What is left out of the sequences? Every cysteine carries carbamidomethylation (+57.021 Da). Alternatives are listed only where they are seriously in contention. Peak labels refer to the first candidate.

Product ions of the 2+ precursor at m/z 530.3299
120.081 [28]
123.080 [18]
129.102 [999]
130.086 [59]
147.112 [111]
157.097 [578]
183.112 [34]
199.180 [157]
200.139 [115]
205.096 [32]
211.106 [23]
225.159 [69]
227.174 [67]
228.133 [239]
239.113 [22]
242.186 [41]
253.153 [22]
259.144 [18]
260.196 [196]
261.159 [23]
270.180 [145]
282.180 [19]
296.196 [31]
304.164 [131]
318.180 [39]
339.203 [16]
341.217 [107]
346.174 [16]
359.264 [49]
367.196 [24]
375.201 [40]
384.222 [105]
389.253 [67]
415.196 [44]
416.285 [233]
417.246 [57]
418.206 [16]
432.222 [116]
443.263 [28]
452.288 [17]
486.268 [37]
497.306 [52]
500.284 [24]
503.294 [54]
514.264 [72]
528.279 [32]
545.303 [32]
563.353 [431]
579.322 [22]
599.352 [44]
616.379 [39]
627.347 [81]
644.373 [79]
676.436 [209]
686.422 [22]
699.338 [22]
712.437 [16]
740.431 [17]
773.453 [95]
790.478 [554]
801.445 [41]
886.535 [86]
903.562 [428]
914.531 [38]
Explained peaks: 147.112 -> y1, 260.196 -> y2, 359.264 -> y3, 416.285 -> y4, 563.353 -> y5, 282.180 -> y5^2+, 676.436 -> y6, 790.478 -> y7, 903.562 -> y8, 452.288 -> y8^2+, 157.097 -> b1, 270.180 -> b2, 384.222 -> b3, 497.306 -> b4, 644.373 -> b5, 130.086 -> y1-NH3, 773.453 -> y7-NH3, 886.535 -> y8-NH3, 367.196 -> b3-NH3, 627.347 -> b5-NH3, 129.102 -> a1, 242.186 -> a2, 616.379 -> a5, 200.139 -> int LN-CO, 205.096 -> int FG, 228.133 -> int LN, 261.159 -> int IF, 304.164 -> int FGV, 318.180 -> int IFG, 341.217 -> int LNI, 375.201 -> int NIF, 417.246 -> int IFGV, 432.222 -> int NIFG, 120.081 -> immonium F
Possible sequences:
1. (carb)-ILNIFGVIK	secure
Mods: carbamylation on the N-terminus
Chemical formula: C51H86N12O12
Monoisotopic mass: 1058.6488 Da
Precursor mass error: -3.4 ppm
Bonds covered: 8 of 8
Organism: Homo sapiens
Measured neutral mass: 1058.645 Da
Residues whose order the peaks leave open: none

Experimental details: The sample was prepared from Homo sapiens. The sample: run type: fraction series; strain: HEK293; material: cells; dose: 1 mg peptide; fraction: 04. Digest: trypsin. Fragmentation was done with HCD.